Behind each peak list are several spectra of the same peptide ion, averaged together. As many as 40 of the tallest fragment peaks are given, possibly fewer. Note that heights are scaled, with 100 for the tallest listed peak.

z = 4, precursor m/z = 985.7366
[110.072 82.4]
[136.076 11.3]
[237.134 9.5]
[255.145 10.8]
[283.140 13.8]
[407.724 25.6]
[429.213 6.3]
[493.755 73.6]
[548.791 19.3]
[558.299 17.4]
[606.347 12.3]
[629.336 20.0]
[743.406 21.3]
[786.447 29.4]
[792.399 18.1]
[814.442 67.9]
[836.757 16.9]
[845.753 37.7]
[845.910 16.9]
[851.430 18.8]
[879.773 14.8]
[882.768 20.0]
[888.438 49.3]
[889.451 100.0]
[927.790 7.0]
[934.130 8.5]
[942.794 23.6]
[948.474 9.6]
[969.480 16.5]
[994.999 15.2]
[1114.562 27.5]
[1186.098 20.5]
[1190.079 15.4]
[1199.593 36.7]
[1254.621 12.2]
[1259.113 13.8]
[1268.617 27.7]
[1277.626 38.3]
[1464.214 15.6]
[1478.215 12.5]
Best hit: VHRVNHAPANAQEHEAARPSPQHQYQPPYASAQPR
Confidence in the match: near certain
Mods: none | Chemical formula: C170H255N59O51 | Intensity explained: 82% | Protein's organism: Escherichia coli | Order not fixed by the main ion series: V1-H2, R3-N5, P8-N10, A11-H14, A16-R18, P19-Q22, S31-R35
Annotation: 889.45 -> y8 | 110.07 -> H immonium | 493.76 -> y9++ | 814.44 -> b7 | 888.44 -> b24+++ | 1277.63 -> y11 | 845.75 -> b23+++ | 1199.59 -> b22++ | 786.45 -> a7 | 1114.56 -> y10 | 407.72 -> b7++ | 942.79 -> b25+++ | 743.41 -> b6 | 629.34 -> y6 | 548.79 -> b10++ | 792.40 -> y7 | 558.30 -> y5 | 845.91 -> b15++ | 969.48 -> y9-NH3 | 1190.08 -> y21++ | 995.00 -> b18++ | 283.14 -> internal PAN | 1259.11 -> b23-H2O++ | 606.35 -> b5 | 136.08 -> Y immonium | 255.15 -> y2-NH3 | 237.13 -> b2 | 429.21 -> internal PPYA

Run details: Species sampled: Escherichia coli. Precursor fragmentation: HCD.